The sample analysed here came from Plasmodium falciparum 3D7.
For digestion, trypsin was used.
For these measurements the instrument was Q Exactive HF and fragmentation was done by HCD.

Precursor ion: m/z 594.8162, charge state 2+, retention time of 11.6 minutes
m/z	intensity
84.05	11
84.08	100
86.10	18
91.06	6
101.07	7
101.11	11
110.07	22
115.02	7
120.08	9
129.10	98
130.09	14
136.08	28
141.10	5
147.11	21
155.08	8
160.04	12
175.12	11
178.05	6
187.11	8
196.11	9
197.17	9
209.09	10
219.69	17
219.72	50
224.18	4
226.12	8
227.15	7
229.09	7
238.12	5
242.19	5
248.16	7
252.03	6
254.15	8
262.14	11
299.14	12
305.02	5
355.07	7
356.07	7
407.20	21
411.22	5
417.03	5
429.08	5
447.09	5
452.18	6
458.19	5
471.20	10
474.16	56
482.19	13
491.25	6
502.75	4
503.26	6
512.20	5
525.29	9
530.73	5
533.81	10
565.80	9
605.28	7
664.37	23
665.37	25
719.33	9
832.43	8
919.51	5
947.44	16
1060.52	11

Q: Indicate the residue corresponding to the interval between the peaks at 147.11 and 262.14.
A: The spacing of 115.03 matches aspartate (D), whose residue mass is 115.03.

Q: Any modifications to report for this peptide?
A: None.

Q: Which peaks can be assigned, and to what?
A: 147.11 y1, 262.14 y2, 491.25 y4, 605.28 y5, 719.33 y6, 832.43 y7, 947.44 y8, 1060.52 y9, 242.19 b2, 129.10 y1-H2O, 130.09 y1-NH3, 224.18 b2-H2O, 101.11 a1, 84.05 Q-NH3 immonium, 84.08 K-NH3 immonium, 86.10 L/I immonium, 101.07 Q immonium

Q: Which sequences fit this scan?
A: KLDINNTQDK - 0.99